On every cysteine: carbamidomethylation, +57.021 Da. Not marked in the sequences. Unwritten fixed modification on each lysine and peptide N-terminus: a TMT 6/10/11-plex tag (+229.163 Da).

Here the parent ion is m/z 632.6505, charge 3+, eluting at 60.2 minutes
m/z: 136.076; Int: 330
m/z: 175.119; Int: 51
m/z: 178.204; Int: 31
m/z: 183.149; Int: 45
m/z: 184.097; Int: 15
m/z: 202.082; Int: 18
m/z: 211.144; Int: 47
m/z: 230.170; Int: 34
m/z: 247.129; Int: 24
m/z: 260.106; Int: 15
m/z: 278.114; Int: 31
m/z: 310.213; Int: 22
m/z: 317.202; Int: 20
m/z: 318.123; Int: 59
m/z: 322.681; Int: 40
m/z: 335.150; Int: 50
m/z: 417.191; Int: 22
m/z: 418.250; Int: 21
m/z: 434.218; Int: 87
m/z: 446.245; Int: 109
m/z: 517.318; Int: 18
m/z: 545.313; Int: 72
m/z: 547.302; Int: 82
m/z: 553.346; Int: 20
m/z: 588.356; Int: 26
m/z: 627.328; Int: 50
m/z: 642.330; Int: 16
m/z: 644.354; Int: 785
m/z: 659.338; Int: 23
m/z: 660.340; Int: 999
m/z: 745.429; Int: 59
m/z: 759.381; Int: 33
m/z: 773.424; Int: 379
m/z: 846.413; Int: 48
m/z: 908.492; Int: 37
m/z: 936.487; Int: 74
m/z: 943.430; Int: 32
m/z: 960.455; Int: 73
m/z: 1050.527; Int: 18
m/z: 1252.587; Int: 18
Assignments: 136.076 imm Y, 175.119 y(1)+, 183.149 int(PL-CO), 202.082 int(NS), 211.144 int(PL), 230.170 tag ion, 260.106 int(VC), 278.114 int(YN), 310.213 int(PLV), 317.202 b(1)+, 318.123 y(2)-NH3+, 322.681 y(5)++, 335.150 y(2)+, 417.191 y(3)-NH3+, 418.250 a(2)+, 434.218 y(3)+, 446.245 b(2)+, 517.318 a(3)+, 545.313 b(3)+, 547.302 y(4)+, 627.328 y(5)-NH3+, 642.330 b(4)-H2O+, 644.354 y(5)+, 660.340 b(4)+, 745.429 a(5)+, 759.381 y(6)+, 773.424 b(5)+, 846.413 y(7)+, 908.492 a(6)+, 936.487 b(6)+, 943.430 y(8)-NH3+, 960.455 y(8)+, 1050.527 b(7)+, 1252.587 b(9)+
First choice: SEVDLYNSDPLVCR (0.99)
Modified residues: only the fixed ones | Calculated mass: 1894.9298 Da | Mass error: -0.1 ppm | Share of listed intensity explained: 96% | Bonds covered: 13 of 13 | Protein match: Monoglyceride lipase (Mgll, O35678) | Position in protein: 189-202 | Precursor neutral mass: 1894.930 Da | Order not fixed by the main ion series: none

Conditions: Origin (species): Mus musculus. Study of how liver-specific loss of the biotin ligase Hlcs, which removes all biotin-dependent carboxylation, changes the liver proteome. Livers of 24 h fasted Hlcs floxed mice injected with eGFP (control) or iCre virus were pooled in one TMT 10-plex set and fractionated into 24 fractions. The sample: run type: fraction series; material: liver; genotype: Hlcs floxed; time: 24 h fasted; tmt mix: eGFP-injected control and iCre-injected Hlcs liver knockout; fraction: 20. Digest: trypsin. Run on Orbitrap Fusion Lumos, fragmented with HCD.